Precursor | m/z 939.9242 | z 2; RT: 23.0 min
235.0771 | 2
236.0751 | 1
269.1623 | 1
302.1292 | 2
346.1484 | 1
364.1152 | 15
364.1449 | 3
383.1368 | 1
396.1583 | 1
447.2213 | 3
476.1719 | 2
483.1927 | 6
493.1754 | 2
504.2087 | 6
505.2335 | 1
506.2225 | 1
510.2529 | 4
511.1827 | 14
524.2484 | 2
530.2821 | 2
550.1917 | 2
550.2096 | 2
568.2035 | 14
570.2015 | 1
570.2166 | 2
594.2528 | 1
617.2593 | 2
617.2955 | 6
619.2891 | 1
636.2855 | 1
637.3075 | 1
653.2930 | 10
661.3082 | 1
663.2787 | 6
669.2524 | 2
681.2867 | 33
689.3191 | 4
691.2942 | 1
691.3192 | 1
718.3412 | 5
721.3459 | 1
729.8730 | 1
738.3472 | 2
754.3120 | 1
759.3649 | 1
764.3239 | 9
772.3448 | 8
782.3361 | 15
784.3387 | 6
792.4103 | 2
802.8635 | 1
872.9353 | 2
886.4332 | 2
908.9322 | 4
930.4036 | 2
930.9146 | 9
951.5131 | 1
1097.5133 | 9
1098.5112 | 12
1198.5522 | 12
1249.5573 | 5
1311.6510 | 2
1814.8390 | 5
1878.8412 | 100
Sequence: M[Oxidation]SEFGITPDLFDEYAK [0.99]
PTMs: oxidation on M1
Bonds covered: 8 of 15
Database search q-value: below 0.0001
Protein: Iron-containing alcohol dehydrogenase (Amuc_1911, B2UNK9)
Species: Akkermansia muciniphila
Observed mass: 1877.834 Da
Residues whose order the peaks leave open: M1-S2, P8-L10, F11-D12, E13-K16
Assignments: 510.25 is y4, 772.34 is y6, 1097.51 is y9, 1198.55 is y10, 1311.65 is y11, 235.08 is b2, 364.12 is b3, 511.18 is b4, 568.20 is b5, 681.29 is b6, 782.34 is b7, 493.18 is b4-H2O, 504.21 is b5-CH4SO, 550.19 is b5-H2O, 663.28 is b6-H2O, 718.34 is b7-CH4SO, 764.32 is b7-H2O, 653.29 is a6, 930.91 is precursor-H2O++, 1878.84 is precursor, 447.22 is internal EFGI, 1098.51 is y9 iso1

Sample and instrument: Species sampled: Akkermansia muciniphila ATCC BAA-835. Sample details: strain: ATCC BAA-835; treatment: monoculture; medium: BHI base medium; material: cell pellet; time: 24 h. The sample was digested using trypsin. Instrument = timsTOF Pro.